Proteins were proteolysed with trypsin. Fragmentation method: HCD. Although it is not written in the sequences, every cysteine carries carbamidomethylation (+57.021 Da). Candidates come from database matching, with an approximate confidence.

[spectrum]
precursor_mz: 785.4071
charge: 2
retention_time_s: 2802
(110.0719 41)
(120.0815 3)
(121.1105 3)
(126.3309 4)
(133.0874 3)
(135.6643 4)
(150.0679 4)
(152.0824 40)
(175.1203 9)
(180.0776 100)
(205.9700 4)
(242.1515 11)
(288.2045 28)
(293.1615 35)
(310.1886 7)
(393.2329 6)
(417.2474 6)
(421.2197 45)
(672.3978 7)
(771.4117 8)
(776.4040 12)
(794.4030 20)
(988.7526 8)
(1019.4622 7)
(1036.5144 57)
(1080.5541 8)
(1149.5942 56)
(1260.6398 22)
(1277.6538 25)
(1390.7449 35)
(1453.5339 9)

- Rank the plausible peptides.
  #1 [+42.0106]-HLQINQTFEELR (prob. 0.99)

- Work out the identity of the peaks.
  m/z 180.08: b1
m/z 1036.51: y8
m/z 1149.59: y9
m/z 421.22: b3
m/z 110.07: H immonium
m/z 152.08: a1
m/z 1390.74: y11
m/z 293.16: b2
m/z 288.20: y2
m/z 1277.65: y10
m/z 1260.64: y10-NH3
m/z 794.40: y6
m/z 776.40: b6
m/z 242.15: internal-LQ
m/z 175.12: y1
m/z 417.25: y3
m/z 120.08: F immonium

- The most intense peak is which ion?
  The peak at m/z 180.0776 is assigned to b1, which represents the first residue (H), charge 1+.